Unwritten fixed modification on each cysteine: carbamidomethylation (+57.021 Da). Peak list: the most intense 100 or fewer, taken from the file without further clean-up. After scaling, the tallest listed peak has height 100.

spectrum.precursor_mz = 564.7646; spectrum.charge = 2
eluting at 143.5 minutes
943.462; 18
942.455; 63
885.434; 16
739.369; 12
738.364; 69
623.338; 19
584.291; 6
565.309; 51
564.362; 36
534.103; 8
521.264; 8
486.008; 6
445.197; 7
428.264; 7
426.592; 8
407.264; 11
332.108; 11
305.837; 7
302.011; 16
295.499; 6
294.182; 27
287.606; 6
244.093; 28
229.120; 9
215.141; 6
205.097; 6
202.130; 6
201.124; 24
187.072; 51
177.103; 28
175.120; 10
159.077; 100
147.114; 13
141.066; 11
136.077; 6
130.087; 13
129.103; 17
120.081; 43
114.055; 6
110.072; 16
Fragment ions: Imm-F 120.081, y1-H2O 129.103, y1-NH3 130.087, y1 147.114, a2 159.077, int GF-CO 177.103, b2 187.072, int GF 205.097, b3 244.093, y2 294.182, int DSE 332.108, y3 407.264, y5 623.338, y6 738.364, y6 isotope 739.369, y7 885.434, y8 942.455, y8 isotope 943.462
Candidate: DAGFDSEIFK [0.99]
PTMs: none
Chemical formula: C51H73N11O18
Calculated mass: 1127.5135 Da
Error: +1.0 ppm
Bonds covered: 7 of 9
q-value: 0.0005
Protein: Myomesin-3 (MYOM3, Q5VTT5)
Position in protein: 254-263
Neutral mass: 1127.515 Da
Order not shown by the fragments: D1-A2, S6-E7

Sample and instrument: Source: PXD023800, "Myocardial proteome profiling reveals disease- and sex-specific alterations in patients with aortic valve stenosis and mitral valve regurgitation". The sample analysed here came from Homo sapiens. Experimental condition: run type: pooled QC; method: Q Exactive HF-X, label-free data-dependent acquisition, unfractionated. The protease used was trypsin. The experiment used HCD for fragmentation.